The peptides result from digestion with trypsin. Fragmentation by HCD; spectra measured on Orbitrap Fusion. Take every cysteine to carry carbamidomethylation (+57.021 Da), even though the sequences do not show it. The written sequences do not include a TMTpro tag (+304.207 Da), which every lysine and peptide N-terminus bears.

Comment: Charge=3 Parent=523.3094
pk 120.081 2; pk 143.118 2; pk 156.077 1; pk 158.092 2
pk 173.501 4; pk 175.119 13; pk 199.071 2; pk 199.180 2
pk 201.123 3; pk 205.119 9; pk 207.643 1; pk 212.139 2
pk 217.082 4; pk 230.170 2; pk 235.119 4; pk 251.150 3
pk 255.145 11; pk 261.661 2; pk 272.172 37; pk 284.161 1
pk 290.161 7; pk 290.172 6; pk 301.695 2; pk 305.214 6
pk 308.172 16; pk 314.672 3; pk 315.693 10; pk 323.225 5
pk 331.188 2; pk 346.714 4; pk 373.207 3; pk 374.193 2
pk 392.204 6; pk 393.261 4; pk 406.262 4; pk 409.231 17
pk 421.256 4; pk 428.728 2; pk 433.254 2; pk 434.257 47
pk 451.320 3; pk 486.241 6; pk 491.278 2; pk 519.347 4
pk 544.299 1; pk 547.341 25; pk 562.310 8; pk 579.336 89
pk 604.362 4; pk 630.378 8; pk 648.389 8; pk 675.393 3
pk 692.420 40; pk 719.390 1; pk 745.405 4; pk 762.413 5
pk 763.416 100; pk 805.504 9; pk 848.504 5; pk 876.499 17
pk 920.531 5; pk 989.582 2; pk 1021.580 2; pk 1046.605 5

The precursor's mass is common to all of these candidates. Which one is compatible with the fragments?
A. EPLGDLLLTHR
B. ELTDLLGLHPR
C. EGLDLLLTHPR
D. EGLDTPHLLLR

The answer is ELTDLLGLHPR, option B. Count of matched b and y ions: 2 for A, 19 for B, 8 for C and 5 for D.

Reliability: 0.99
Annotation: b4 at 763.416, y5 at 579.336, b1 at 434.257, y6 at 692.420, y2 at 272.172, b2 at 547.341, b5 at 876.499, y3 at 409.231, GLH internal at 308.172, y1 at 175.119, y2-NH3 at 255.145, y7 at 805.504, y3²⁺ at 205.119, b3-H2O at 630.378, b3 at 648.389, y5-NH3 at 562.310, y5²⁺ at 290.172, intact tag at 305.214, y3-NH3 at 392.204, y8 at 920.531, a5 at 848.504, b7 at 1046.605, LGLH internal at 421.256, HP internal at 235.119, b4-H2O at 745.405, a1 at 406.262, y6²⁺ at 346.714, a2 at 519.347, TD internal at 217.082, y6-NH3 at 675.393, LH internal at 251.150, TD-H2O internal at 199.071, b6 at 989.582, y4²⁺ at 261.661, y1-NH3 at 158.092, y9 at 1021.580